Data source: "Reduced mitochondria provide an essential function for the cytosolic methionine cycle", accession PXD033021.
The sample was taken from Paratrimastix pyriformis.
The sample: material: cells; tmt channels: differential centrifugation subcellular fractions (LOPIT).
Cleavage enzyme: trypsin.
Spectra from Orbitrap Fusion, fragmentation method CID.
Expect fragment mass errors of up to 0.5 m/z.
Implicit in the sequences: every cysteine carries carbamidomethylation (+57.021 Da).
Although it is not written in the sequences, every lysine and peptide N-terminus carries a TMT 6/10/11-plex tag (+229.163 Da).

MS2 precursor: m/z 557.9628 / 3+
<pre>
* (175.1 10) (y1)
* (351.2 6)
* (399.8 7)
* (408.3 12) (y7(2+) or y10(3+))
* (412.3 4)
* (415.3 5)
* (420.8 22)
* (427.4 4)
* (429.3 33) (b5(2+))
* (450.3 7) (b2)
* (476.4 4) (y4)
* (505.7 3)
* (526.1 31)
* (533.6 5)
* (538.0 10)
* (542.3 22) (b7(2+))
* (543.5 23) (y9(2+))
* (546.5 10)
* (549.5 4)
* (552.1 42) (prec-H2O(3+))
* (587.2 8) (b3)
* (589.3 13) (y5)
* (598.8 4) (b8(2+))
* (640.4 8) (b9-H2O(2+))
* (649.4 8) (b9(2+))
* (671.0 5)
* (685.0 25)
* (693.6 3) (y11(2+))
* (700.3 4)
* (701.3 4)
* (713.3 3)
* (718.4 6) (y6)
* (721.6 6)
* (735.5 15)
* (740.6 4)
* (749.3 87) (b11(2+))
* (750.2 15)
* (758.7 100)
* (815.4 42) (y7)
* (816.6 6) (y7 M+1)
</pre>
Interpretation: GYHNRPELTAER
Certainty: very strong, 99%
Alternatives: none
Monoisotopic mass: 1670.8692 Da
Mass error: -1.5 ppm
Intensity explained: 54%
Order not fixed by the main ion series: N4-R5, A10-E11